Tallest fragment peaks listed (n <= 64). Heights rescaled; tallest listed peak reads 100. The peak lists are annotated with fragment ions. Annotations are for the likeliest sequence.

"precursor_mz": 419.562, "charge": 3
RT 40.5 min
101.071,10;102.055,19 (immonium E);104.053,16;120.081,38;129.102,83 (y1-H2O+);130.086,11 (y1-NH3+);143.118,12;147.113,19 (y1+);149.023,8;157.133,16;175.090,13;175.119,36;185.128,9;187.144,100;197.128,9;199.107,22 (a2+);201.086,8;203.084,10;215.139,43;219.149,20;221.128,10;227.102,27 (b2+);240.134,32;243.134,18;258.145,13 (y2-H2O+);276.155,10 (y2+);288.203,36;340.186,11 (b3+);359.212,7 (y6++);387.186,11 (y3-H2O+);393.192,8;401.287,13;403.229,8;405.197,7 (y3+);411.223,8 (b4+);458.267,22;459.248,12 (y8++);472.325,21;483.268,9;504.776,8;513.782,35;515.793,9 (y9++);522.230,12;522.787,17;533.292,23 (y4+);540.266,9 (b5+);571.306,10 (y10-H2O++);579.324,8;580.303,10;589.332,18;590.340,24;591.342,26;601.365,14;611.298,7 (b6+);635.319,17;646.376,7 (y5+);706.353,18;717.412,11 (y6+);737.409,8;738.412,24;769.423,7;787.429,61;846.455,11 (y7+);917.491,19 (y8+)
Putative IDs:
* PEIAEAIKEEK (prob. 99%)
Molecular formula: C55H93N13O20 | Matched intensity: 30% | Cleavages seen: 9 of 10 | Organism: Marchantia polymorpha | Peptide ends: one end was not made by the enzyme | Stretches of unproven order: P1-E2

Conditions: The sample was sourced from Marchantia polymorpha. The sample: run type: fraction series; material: thallus with rhizoids; pooled conditions: Tak-1, Tak-2, Mpfer-1, Mpmri-1; extract: strong cation exchange fractionation; fraction: SCX fraction 7. Digest: trypsin. Acquisition: HCD on Q Exactive Plus.